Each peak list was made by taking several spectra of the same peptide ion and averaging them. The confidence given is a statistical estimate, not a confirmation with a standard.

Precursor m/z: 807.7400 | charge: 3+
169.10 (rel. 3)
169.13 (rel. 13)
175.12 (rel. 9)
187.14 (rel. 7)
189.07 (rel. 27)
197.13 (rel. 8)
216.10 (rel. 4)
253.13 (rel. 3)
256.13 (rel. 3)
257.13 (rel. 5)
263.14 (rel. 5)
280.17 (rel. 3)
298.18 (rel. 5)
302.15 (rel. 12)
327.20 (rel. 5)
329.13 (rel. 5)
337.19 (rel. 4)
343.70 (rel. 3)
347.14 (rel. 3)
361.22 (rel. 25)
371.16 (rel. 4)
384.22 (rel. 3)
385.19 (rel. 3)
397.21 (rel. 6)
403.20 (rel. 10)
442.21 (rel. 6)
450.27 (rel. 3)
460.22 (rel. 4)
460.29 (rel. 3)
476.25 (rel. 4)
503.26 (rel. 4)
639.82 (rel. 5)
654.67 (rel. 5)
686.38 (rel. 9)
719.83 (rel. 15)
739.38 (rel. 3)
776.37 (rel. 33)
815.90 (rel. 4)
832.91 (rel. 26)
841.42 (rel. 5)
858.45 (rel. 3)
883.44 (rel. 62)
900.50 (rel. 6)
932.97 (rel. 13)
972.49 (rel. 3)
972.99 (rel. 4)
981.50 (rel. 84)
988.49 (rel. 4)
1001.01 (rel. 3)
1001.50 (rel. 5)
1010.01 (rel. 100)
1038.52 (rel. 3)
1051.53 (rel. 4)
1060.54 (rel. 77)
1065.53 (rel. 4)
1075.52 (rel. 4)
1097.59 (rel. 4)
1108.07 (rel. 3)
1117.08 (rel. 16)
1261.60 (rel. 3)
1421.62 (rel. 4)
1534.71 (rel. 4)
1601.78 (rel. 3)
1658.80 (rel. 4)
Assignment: GMLTGPVTILC[Carbamidomethyl]WSFPREDVSR
Match probability: 0.99
Calculated mass: 2420.1981 Da | Share of listed intensity explained: 85% | Source protein: 5-methyltetrahydropteroyltriglutamate--homocysteine methyltransferase (metE, P25665) | Taxon: Escherichia coli | Order taken from the database: G1-M2, W12-S13, P15-E17, V19-S20
Ions assigned:
* 169.13 = PV-CO internal
* 175.12 = y1
* 189.07 = b2
* 197.13 = PV internal
* 256.13 = TGP internal
* 280.17 = PVT-H2O internal
* 298.18 = PVT internal
* 302.15 = b3
* 361.22 = y3
* 385.19 = b4-H2O
* 403.20 = b4
* 442.21 = b5-H2O
* 460.22 = b5
* 476.25 = y4
* 503.26 = y8²⁺
* 639.82 = y10²⁺
* 719.83 = y11²⁺
* 739.38 = b8-H2O
* 776.37 = y12²⁺
* 832.91 = y13²⁺
* 841.42 = y7-NH3
* 858.45 = y7
* 883.44 = y14²⁺
* 932.97 = y15²⁺
* 972.49 = y16-H2O²⁺
* 972.99 = y16-NH3²⁺
* 981.50 = y16²⁺
* 988.49 = y8-NH3
* 1001.01 = y17-H2O²⁺
* 1001.50 = y17-NH3²⁺
* 1010.01 = y17²⁺
* 1051.53 = y18-H2O²⁺
* 1060.54 = y18²⁺
* 1075.52 = y9-NH3
* 1108.07 = y19-H2O²⁺
* 1117.08 = y19²⁺
* 1261.60 = y10-NH3
* 1421.62 = y11-NH3
* 1534.71 = y12-NH3

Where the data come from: Sample organism: Escherichia coli. The peptide ions were fragmented by HCD.